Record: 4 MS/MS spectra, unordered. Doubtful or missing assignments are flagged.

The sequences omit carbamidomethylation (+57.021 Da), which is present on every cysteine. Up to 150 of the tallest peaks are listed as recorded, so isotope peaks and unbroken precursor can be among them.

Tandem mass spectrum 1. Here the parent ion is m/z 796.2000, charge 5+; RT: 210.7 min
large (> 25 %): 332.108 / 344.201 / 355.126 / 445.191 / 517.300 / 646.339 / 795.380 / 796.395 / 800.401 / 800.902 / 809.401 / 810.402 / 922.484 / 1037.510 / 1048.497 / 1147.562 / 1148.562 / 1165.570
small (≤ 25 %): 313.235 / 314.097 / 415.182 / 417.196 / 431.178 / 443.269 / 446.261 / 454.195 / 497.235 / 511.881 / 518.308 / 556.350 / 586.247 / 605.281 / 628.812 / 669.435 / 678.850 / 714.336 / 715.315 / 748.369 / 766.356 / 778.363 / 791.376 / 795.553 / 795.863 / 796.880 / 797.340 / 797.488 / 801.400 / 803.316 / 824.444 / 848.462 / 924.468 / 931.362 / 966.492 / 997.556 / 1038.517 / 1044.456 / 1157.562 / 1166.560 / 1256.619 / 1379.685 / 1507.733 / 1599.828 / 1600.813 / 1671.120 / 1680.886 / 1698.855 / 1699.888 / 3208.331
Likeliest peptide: MLVVLLQGTREEDDVVSEDLVQQDVQDLYEAGELK isolated at M+1 (85%)
Molecular formula: C171H279N43O63S
Calculated mass: 3974.9671 Da
Bonds covered: 16 of 34
From protein: Annexin A6 (ANXA6, P08133)
Residues: 157-191
Order not shown by the fragments: M1-V3, Q7-D14, V16-D19, L20-Q22, D24-V25, G32-K35
Fragment matches:
314.097 → SED-H2O internal
332.108 → SED internal
344.201 → b3
431.178 → VSED internal
443.269 → b4
445.191 → SEDL internal
446.261 → y4
517.300 → y5
518.308 → y5 iso1
556.350 → b5
646.339 → y6
669.435 → b6
800.401 → b14 2+
800.902 → b14 2+ iso1
801.400 → b14 2+ iso2
809.401 → y7
810.402 → y7 iso1
922.484 → y8
924.468 → y16 2+
1037.510 → y9
1038.517 → y9 iso1
1147.562 → y10-H2O
1148.562 → y10-NH3
1165.570 → y10
1379.685 → y12
1507.733 → y13
1698.855 → b15

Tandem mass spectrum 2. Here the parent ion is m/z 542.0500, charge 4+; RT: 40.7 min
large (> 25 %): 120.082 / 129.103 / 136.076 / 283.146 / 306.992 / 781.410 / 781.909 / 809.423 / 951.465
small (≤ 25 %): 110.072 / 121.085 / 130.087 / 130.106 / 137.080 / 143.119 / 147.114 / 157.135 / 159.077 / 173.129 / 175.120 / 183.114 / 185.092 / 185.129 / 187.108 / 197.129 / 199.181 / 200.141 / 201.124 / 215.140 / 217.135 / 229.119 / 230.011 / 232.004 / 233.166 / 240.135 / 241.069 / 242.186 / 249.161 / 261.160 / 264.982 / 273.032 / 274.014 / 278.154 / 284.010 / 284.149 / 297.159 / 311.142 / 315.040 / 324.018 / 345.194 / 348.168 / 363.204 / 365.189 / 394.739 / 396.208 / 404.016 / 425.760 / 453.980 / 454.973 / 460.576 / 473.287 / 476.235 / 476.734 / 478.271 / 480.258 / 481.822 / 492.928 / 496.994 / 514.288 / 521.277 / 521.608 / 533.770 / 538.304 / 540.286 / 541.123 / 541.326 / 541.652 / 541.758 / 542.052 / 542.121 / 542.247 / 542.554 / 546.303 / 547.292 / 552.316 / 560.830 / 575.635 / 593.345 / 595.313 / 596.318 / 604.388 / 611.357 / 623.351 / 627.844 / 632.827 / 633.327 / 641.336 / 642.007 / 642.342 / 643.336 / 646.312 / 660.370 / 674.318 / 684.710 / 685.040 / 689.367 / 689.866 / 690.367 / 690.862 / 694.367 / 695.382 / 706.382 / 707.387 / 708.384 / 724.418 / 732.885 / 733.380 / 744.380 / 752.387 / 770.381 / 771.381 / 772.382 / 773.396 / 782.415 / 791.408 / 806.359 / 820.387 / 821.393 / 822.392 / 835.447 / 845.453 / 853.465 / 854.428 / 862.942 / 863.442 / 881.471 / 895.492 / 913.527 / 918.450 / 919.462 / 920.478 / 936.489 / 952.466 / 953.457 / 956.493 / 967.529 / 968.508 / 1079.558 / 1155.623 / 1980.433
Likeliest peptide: LKAKYPSLGQKPGGSDFLMK (90%)
Molecular formula: C99H161N25O27S
Calculated mass: 2164.1714 Da
Error: -0.3 ppm
Bonds covered: 12 of 19
From protein: Alpha-endosulfine (ENSA, O43768)
Residues: 37-56
Order not shown by the fragments: A3-K4, G9-Q10, P12-D16, F17-L18
Fragment matches:
120.082 → imm(F)
121.085 → imm(F) iso1
129.103 → y1-H2O
130.087 → y1-NH3
130.106 → y1-H2O iso1
136.076 → imm(Y)
137.080 → imm(Y) iso1
147.114 → y1
242.186 → b2
278.154 → y2
363.204 → AKY internal
394.739 → b7 2+
476.235 → y9 2+
476.734 → y9 2+ iso1
521.277 → y15 3+
521.608 → y15 3+ iso1
538.304 → y4
540.286 → y10 2+
542.052 → precursor 4+
575.635 → y16 3+
595.313 → y11-H2O 2+
604.388 → b5
611.357 → PSLGQK internal
632.827 → y12 2+
633.327 → y12 2+ iso1
642.007 → y18 3+
684.710 → y19 3+
685.040 → y19 3+ iso1
689.367 → y13 2+
689.866 → y13 2+ iso1
732.885 → y14 2+
733.380 → y14 2+ iso1
781.410 → y15 2+
781.909 → y15 2+ iso1
782.415 → y15 2+ iso2
854.428 → y16-NH3 2+
862.942 → y16 2+
863.442 → y16 2+ iso1
951.465 → y9
952.466 → y9 iso1
1079.558 → y10

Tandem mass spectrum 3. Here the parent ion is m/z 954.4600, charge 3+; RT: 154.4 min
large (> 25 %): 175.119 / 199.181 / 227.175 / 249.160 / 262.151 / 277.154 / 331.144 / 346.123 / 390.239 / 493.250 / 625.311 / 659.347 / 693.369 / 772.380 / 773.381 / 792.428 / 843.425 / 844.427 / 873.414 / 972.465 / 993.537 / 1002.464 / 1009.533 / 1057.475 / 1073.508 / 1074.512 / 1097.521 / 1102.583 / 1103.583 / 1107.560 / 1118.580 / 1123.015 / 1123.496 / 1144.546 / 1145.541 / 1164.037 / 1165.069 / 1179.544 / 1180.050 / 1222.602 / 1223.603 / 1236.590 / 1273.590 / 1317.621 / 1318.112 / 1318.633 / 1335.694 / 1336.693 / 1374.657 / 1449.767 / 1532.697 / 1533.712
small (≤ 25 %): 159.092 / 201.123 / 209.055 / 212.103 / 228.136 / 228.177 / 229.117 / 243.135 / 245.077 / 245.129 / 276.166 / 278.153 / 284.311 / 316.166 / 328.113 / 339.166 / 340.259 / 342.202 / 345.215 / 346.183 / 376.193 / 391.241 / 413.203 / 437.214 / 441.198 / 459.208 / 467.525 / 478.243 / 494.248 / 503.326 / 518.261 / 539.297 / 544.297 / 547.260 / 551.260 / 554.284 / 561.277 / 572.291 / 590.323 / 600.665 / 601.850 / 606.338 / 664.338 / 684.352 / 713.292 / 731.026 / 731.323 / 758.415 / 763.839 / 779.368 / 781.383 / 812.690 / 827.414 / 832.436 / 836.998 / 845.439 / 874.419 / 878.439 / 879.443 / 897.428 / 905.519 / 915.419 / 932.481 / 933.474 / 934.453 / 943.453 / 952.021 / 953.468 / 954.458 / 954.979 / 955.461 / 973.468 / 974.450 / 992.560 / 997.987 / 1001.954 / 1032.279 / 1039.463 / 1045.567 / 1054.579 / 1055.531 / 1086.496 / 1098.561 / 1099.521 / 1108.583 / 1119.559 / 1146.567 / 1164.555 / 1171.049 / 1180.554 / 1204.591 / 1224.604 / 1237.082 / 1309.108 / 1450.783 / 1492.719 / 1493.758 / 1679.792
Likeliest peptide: ILYLLNQGEHFGTTEATEAFFAMTR isolated at M+1 (60%); else ILYLLN[Deamidated]QGEHFGTTEATEAFFAMTR (15%); else ILYLLNQ[Deamidated]GEHFGTTEATEAFFAMTR (10%)
From protein: Coatomer subunit gamma-2 (COPG2, Q9UBF2)
Residues: 51-75
Fragment matches (first sequence):
175.119 → y1
199.181 → a2
227.175 → b2
228.177 → b2 iso1
276.166 → y2
390.239 → b3
391.241 → b3 iso1
413.203 → y7-H2O 2+
478.243 → y4
503.326 → b4
625.311 → y5
684.352 → b12-H2O 2+
693.369 → b12 2+
772.380 → y6
773.381 → y6 iso1
843.425 → y7
844.427 → y7 iso1
972.465 → y8
973.468 → y8 iso1
1001.954 → y18 2+
1002.464 → y18 2+ iso1
1057.475 → y19-NH3 2+
1073.508 → y9
1074.512 → y9 iso1
1123.015 → y20 2+
1144.546 → y10
1145.541 → y10 iso1
1171.049 → y21-NH3 2+
1179.544 → y21 2+
1180.050 → y21 2+ iso1
1180.554 → y21 2+ iso2
1273.590 → y11
1309.108 → y23-NH3 2+
1317.621 → y23 2+
1318.112 → y23 2+ iso1
1374.657 → y12
1532.697 → y14
1533.712 → y14 iso1
1679.792 → y15

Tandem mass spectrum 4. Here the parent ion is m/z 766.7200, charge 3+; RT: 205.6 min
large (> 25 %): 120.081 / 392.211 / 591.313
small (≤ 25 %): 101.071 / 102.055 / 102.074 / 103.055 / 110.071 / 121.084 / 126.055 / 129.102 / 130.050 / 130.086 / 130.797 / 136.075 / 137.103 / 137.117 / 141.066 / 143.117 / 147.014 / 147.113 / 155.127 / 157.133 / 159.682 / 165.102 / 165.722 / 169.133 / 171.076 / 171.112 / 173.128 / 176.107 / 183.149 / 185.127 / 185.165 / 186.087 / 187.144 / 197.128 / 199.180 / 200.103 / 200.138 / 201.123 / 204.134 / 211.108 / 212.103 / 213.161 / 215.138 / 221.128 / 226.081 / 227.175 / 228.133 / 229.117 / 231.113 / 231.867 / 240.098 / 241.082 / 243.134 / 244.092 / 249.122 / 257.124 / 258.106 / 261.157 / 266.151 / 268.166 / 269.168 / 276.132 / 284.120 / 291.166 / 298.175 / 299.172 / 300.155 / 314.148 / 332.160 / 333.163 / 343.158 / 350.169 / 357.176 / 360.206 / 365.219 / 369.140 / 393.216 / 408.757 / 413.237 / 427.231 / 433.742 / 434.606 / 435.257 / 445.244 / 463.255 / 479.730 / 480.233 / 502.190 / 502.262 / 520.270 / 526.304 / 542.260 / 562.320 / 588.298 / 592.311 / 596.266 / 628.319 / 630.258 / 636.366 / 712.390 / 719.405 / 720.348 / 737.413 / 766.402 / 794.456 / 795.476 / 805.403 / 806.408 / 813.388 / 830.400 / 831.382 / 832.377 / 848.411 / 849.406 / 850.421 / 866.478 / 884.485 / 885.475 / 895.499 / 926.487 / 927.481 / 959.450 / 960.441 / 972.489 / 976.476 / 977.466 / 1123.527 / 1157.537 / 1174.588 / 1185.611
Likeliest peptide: FTTLVQDLANAFQQEAQTSGK isolated at M+1 (90%)
Molecular formula: C100H157N27O35
Calculated mass: 2296.1335 Da
Bonds covered: 15 of 20
From protein: Chitotriosidase-1 (CHIT1, Q13231)
Residues: 155-175
Order not shown by the fragments: F1-T2, Q6-D7, L8-A11
Fragment matches:
101.071 → imm(Q)
102.055 → imm(E)
102.074 → imm(Q) iso1
120.081 → imm(F)
121.084 → imm(F) iso1
129.102 → y1-H2O
130.086 → y1-NH3
147.113 → y1
157.133 → LA-CO internal
185.127 → LA internal
185.165 → LV-CO internal
186.087 → AN internal
187.144 → TL-CO internal
197.128 → TL-H2O internal
200.103 → AQ internal
200.138 → VQ-CO internal
201.123 → DL-CO internal
204.134 → y2
213.161 → LV internal
215.138 → TL internal
221.128 → a2
228.133 → VQ internal
229.117 → DL internal
231.113 → b2-H2O
240.098 → QE-H2O internal
244.092 → QD internal
249.122 → b2
257.124 → QQ internal
258.106 → QE internal
276.132 → FQ internal
291.166 → y3
299.172 → LAN internal
300.155 → DLA internal
332.160 → b3-H2O
333.163 → b3-H2O iso1
343.158 → VQD internal
350.169 → b3
357.176 → QDL internal
392.211 → y4
393.216 → y4 iso1
435.257 → a4
445.244 → b4-H2O
463.255 → b4
479.730 → y9-H2O 2+
480.233 → y9-H2O 2+ iso1
502.262 → y5-H2O
520.270 → y5
562.320 → b5
591.313 → y6
720.348 → y7
805.403 → b7
806.408 → b7 iso1
830.400 → y8-H2O
831.382 → y8-NH3
848.411 → y8
959.450 → y9-NH3
972.489 → b9-NH3
976.476 → y9
1123.527 → y10
1174.588 → b11

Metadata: The origin of the sample is Homo sapiens. The peptides come from proteins digested with trypsin. The technique used to fragment the peptides was HCD.